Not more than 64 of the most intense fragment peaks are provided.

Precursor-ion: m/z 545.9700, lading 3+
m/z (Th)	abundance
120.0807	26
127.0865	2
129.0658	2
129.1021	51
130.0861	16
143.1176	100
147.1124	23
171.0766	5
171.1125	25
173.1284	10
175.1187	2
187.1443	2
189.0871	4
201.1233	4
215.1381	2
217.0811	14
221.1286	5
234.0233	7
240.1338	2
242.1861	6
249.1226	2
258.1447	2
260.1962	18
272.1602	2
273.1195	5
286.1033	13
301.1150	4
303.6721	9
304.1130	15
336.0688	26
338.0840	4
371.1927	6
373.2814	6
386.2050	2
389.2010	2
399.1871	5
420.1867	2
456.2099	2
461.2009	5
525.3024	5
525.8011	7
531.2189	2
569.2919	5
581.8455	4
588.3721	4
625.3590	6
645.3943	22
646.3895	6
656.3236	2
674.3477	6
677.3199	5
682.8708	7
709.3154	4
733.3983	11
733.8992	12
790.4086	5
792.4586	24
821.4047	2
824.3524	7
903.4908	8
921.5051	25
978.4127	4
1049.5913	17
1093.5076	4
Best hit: GLTDSIKEFGSQILK
P(correct): 99%
Other contenders: -
Molecular formula: C73H122N18O24 | Calculated mass: 1634.8879 Da | Explained intensity: 79% | Backbone bonds with an ion: 12 of 14 | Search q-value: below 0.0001 | From protein: CRISPR-associated endonuclease Cas9 (cas9, Q8DTE3) | Precursor neutral mass: 1634.888 Da | Residues the ladder does not order: G1-L2, S11-Q12
Assigned peaks: {"120.0807": "imm(F)", "129.1021": "y1-H2O", "130.0861": "y1-NH3", "143.1176": "a2", "147.1124": "y1", "171.1125": "b2", "173.1284": "int. SI-CO", "187.1443": "y3 2+", "189.0871": "int. TD-CO", "201.1233": "int. SI", "215.1381": "int. LT", "217.0811": "int. TD", "240.1338": "int. KE-H2O", "242.1861": "y2-H2O", "258.1447": "int. KE", "260.1962": "y2", "272.1602": "b3", "273.1195": "int. GSQ", "286.1033": "int. TDS-H2O", "304.1130": "int. TDS", "373.2814": "y3", "386.2050": "int. GSQI", "420.1867": "int. FGSQ", "456.2099": "b5-H2O", "525.3024": "y9 2+", "525.8011": "y9 2+ isotope", "569.2919": "b6-H2O", "581.8455": "y10 2+", "588.3721": "y5", "625.3590": "y11 2+", "645.3943": "y6", "682.8708": "y12 2+", "733.3983": "y13 2+", "733.8992": "y13 2+ isotope", "792.4586": "y7", "903.4908": "y8-H2O", "921.5051": "y8", "1049.5913": "y9"}

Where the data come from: The sample comes from Streptococcus mutans serotype C. Experimental condition: material: cytoplasmic membrane; medium: Terleckyj defined medium; genotype: wild type. Digestion of the proteins employed trypsin. Which instrument? Q Exactive HF.